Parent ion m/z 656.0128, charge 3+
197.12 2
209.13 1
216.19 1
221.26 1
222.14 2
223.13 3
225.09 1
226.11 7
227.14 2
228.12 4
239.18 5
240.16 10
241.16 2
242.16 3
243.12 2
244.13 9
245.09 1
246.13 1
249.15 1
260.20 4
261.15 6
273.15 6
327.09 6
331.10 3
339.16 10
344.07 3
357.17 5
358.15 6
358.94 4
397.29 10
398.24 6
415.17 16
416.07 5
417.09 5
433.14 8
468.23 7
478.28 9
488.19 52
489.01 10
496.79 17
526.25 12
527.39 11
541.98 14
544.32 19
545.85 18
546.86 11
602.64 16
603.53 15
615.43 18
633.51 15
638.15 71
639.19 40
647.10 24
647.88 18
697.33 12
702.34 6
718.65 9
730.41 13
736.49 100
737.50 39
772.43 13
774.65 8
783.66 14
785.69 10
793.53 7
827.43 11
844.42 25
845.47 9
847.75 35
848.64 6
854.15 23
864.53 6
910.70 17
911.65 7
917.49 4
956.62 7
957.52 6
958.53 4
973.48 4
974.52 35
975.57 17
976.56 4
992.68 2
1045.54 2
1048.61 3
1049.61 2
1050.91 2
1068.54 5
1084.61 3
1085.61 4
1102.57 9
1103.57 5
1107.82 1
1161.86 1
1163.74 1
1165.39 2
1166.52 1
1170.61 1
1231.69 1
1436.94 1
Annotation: y2-H2O at 242.16 | y2 at 260.20 | b2 at 273.15 | y3 at 397.29 | b8++ at 488.19 | y8++ at 496.79 | y4 at 526.25 | y6 at 736.49 | y6 13C at 737.50 | b6 at 772.43 | y13++ at 783.66 | b13++ at 785.69 | y14++ at 847.75 | b14++ at 854.15 | y7 at 864.53 | b15++ at 910.70 | b8 at 974.52 | b8 13C at 975.57 | y8 at 992.68 | b9-H2O at 1084.61 | b9 at 1102.57 | b9 13C at 1103.57
Plausible peptides: {"[+57.0215]-SQKEEISDQKPIEHIK": "75%"}

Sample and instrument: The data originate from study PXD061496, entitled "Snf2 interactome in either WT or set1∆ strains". The sample was taken from Saccharomyces cerevisiae. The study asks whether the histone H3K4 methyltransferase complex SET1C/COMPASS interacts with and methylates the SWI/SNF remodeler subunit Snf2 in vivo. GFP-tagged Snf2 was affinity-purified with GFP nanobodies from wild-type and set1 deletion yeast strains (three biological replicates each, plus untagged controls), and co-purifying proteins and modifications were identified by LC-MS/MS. Experimental condition: material: Snf2-GFP affinity purification; extract: GFP nanobody pull-down, in-gel trypsin digest. Protease: trypsin. These spectra were measured on Orbitrap Fusion. Low-resolution MS/MS; allow 0.5 m/z on fragment masses.